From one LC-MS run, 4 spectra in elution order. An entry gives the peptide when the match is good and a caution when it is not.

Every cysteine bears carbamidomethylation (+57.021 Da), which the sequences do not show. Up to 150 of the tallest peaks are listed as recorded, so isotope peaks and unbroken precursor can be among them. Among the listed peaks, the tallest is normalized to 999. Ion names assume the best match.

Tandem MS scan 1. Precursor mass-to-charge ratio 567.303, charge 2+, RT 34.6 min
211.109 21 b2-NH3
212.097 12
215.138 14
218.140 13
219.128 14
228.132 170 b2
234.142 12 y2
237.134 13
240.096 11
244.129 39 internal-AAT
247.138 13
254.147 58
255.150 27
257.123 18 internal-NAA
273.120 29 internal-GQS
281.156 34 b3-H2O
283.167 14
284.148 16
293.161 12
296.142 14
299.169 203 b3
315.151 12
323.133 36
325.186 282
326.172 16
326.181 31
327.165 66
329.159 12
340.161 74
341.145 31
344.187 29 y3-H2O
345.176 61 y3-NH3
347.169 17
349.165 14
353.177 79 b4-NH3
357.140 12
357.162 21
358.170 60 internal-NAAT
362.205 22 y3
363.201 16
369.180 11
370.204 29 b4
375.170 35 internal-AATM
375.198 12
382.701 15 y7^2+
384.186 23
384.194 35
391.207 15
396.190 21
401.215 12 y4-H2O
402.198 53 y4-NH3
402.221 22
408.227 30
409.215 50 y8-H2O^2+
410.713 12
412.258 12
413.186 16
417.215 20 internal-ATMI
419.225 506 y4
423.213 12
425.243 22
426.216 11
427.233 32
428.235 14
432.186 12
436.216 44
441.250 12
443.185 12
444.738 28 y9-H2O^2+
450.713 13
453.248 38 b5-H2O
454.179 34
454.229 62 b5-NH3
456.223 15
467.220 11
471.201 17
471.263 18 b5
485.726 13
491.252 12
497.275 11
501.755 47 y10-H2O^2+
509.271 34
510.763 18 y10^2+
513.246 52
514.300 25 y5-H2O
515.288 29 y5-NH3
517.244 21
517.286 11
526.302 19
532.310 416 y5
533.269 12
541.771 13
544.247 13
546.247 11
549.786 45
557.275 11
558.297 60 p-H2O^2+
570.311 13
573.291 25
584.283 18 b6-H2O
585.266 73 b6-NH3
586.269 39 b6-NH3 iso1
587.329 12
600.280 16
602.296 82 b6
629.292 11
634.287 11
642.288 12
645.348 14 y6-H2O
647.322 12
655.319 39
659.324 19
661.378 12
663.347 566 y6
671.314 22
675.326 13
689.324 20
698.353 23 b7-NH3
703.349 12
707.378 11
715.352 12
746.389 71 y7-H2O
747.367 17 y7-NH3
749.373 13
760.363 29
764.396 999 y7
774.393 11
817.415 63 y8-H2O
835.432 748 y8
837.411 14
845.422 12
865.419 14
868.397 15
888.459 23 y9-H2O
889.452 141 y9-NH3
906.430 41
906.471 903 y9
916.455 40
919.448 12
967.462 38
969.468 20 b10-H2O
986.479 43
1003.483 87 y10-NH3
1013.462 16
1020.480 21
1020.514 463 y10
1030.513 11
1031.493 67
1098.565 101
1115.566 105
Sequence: INAATMIGQSK (0.99)
Calculated monoisotopic mass: 1132.5910 Da
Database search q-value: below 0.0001
Observed mass: 1132.591 Da

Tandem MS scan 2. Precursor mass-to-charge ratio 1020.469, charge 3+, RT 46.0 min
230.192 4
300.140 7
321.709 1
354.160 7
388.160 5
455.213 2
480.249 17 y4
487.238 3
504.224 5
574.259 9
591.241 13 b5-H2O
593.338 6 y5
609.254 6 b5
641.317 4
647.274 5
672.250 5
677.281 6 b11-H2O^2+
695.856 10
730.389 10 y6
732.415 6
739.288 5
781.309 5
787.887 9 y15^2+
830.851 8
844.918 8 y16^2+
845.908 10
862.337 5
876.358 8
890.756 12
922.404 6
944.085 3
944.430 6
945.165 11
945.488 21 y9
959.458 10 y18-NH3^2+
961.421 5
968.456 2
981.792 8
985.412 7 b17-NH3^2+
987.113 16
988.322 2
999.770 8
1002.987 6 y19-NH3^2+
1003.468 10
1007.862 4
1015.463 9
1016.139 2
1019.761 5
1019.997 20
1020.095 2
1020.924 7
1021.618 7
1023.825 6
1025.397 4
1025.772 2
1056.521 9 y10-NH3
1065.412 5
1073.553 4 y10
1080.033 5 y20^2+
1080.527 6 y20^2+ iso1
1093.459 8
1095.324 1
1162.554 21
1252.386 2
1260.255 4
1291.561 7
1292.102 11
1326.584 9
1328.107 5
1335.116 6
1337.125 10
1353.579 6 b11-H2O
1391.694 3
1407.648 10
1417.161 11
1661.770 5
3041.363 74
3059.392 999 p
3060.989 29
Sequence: TQYSEEYHSFVNGQNTTQGGTHLAAYR (0.60) or other (0.40)
Observed mass: 3058.385 Da

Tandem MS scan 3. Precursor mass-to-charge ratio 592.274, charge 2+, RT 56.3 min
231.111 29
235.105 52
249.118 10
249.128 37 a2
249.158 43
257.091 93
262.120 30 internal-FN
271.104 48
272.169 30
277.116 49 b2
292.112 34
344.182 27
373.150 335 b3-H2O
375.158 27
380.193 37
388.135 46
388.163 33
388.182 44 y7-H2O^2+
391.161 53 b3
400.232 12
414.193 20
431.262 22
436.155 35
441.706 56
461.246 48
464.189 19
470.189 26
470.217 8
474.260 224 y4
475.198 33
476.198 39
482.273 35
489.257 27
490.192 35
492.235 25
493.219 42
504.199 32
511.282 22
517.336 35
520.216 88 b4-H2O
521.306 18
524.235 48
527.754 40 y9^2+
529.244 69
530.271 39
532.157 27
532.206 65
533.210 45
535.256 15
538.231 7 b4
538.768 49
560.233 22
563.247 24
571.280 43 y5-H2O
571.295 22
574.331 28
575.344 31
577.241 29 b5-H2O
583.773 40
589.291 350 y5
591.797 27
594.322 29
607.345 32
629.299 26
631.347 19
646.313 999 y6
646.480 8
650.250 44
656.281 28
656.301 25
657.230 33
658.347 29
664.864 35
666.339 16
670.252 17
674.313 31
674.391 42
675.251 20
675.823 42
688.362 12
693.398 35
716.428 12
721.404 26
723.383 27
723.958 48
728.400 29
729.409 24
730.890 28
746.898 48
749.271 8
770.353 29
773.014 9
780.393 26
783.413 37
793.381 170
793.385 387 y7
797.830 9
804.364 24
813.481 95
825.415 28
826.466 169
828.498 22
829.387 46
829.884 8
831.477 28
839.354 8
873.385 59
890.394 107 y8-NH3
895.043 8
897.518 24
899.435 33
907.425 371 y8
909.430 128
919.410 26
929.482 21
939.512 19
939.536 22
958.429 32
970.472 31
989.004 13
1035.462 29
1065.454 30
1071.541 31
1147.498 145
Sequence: EFNFGDGLER (0.99)
Calculated monoisotopic mass: 1182.5306 Da
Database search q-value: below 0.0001
Observed mass: 1182.533 Da

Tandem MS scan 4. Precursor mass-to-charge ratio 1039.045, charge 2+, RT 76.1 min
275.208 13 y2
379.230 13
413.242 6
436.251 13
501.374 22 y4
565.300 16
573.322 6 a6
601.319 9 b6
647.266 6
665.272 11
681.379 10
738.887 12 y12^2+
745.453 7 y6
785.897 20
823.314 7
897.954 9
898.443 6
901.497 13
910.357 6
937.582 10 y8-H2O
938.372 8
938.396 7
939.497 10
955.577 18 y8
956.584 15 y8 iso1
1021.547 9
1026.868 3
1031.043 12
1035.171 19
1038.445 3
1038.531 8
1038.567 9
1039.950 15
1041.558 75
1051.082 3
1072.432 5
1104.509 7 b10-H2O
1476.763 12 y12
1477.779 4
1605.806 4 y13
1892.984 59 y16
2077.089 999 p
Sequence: AIVSTEFENMPIEDILKK (0.90)
Calculated monoisotopic mass: 2076.0813 Da
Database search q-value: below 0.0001
Observed mass: 2076.075 Da

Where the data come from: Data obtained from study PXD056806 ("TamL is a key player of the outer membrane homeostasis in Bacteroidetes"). Species of origin: Flavobacterium johnsoniae. Experimental condition: medium: CYE medium. The digesting enzyme was trypsin. Source instrument: timsTOF Pro.